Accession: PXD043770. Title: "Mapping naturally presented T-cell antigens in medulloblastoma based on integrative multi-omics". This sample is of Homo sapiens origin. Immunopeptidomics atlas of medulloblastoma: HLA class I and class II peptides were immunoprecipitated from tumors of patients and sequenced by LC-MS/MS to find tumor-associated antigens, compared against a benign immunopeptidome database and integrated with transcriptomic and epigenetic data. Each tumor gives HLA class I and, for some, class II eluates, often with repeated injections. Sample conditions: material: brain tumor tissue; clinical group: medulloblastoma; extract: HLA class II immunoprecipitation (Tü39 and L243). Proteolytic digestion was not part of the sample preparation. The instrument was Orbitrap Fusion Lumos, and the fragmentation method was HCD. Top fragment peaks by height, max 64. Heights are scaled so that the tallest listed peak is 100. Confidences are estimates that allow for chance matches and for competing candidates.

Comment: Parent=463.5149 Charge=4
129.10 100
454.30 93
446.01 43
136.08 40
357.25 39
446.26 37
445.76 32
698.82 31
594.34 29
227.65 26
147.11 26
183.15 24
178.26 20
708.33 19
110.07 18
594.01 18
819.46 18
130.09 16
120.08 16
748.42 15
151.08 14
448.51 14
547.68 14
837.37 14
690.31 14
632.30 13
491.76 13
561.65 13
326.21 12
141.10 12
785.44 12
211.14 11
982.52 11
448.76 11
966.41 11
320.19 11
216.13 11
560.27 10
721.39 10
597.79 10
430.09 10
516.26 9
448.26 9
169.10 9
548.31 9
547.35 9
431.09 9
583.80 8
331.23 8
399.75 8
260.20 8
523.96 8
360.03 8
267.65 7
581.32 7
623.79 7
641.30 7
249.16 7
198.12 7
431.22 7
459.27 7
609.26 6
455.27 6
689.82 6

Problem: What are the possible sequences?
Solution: APLKSKMIYASSKDAIK
Confidence: 0.99

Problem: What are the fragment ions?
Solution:
129.10 y1-H2O+
130.09 y1-NH3+
136.08 imm Y
141.10 a2+
147.11 y1+
151.08 b2-H2O+
169.10 b2+
249.16 b5++
260.20 y2+
331.23 y3+
445.76 y16++++
446.01 y16++++ 13C
446.26 y4+
491.76 y9++
523.96 y14+++
548.31 y10++
561.65 y15+++
594.01 y16+++
594.34 y16+++ 13C
721.39 y13++
748.42 y7+
785.44 y14++
819.46 y8+
982.52 y9+
Probable second peptide in the scan: KSSQEEVRSYSDPPLK, 4+, precursor 463.24. Ions: b2+ 216.13, y3+ 357.25, b4+ 431.22, y4+ 454.30, b5+ 560.27